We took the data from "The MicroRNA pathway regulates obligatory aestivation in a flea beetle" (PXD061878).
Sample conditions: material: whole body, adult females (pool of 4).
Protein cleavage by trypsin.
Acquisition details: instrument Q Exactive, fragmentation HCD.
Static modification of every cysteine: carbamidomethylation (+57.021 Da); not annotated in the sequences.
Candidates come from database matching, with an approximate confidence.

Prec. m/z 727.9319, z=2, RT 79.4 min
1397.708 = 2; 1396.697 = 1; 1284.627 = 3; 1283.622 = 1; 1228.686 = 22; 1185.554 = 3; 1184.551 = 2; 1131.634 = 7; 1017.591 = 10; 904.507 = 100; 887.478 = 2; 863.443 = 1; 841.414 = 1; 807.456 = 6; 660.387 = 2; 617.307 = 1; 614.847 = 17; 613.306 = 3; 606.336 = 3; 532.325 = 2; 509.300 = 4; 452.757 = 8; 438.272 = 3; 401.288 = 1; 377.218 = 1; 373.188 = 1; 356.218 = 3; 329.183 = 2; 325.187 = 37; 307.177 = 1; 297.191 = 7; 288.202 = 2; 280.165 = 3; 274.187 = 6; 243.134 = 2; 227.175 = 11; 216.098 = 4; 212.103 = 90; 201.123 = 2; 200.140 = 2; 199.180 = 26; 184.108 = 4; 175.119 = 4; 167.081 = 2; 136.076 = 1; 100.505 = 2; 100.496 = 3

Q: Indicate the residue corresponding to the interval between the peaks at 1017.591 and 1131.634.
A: The residue mass of asparagine (N) is 114.043, which matches the gap of 114.043.

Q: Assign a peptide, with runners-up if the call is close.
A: LIPNIPFQMLLR - 0.99

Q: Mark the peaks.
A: 175.12 -> y1, 184.11 -> int(PN-CO), 199.18 -> a2, 212.10 -> int(PN), 227.18 -> b2, 288.20 -> y2, 325.19 -> int(IPN), 373.19 -> int(PFQ), 401.29 -> y3, 438.27 -> b4, 452.76 -> y7++, 509.30 -> y8++, 532.33 -> y4, 606.34 -> y10-NH3++, 614.85 -> y10++, 617.31 -> int(PFQML), 660.39 -> y5, 807.46 -> y6, 887.48 -> y7-NH3, 904.51 -> y7, 1017.59 -> y8, 1131.63 -> y9, 1228.69 -> y10
Probable co-eluting peptide: ILEVSQIIVDDIIDHSDVR [z=3] - 274.19 -> y2, 356.22 -> b3, 613.31 -> y5, 841.41 -> y7, 1184.55 -> y10, 1283.62 -> y11